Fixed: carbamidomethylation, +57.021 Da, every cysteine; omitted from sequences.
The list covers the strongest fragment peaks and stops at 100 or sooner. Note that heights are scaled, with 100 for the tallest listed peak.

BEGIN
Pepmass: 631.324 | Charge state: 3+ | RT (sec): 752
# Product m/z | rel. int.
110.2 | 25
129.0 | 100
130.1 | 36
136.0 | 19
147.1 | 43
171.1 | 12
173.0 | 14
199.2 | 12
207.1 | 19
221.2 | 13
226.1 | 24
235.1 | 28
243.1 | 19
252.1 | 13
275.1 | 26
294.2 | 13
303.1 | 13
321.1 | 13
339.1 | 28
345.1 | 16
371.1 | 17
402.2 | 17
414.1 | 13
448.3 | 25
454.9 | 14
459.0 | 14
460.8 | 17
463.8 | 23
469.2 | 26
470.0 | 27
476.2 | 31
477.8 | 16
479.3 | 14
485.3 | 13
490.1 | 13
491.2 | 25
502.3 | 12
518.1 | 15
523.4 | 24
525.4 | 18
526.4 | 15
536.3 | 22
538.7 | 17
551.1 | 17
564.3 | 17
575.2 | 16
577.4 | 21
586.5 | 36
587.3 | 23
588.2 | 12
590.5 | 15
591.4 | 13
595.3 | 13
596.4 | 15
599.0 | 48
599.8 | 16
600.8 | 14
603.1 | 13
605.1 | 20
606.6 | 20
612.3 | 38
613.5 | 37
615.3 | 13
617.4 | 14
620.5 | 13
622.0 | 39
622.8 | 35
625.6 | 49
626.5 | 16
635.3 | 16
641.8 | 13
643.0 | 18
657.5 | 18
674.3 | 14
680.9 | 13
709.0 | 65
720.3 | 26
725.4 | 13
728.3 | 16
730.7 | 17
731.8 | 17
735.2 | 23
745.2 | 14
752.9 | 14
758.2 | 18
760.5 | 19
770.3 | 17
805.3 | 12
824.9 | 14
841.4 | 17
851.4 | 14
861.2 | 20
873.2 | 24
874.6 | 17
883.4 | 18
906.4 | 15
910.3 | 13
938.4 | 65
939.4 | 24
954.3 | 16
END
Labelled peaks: [(147.1, "y1"), (402.2, "y4"), (612.3, "y6"), (841.4, "y9"), (938.4, "y10"), (470.0, "y10(2+)"), (586.5, "y12(2+)"), (709.0, "y14(2+)"), (339.1, "b3"), (476.2, "b4"), (720.3, "b6"), (129.0, "y1-H2O"), (595.3, "y6-NH3"), (321.1, "b3-H2O"), (625.6, "parent-H2O(3+)"), (939.4, "y10 iso1")]
ID: NSHHPFPHPASAPLGPTK
Confidence: 0.99
Alternative assignments: none
Mods: none
Elemental formula: C86H126N26O23
Share of listed intensity explained: 28%
Protein: Mediator of RNA polymerase II transcription subunit 17 (MED17, Q9VEC1)
Measured neutral mass: 1890.950 Da
Order not shown by the fragments: N1-H3, P5-F6, P7-H8, A10-A12, P13-L14, G15-T17

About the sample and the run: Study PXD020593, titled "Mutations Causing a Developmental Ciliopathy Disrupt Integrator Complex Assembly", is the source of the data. The study's record names Drosophila melanogaster and Homo sapiens. The proteins had been digested by trypsin. Acquisition was done on Orbitrap Fusion. The fragment scans are low resolution (about ±0.5 m/z).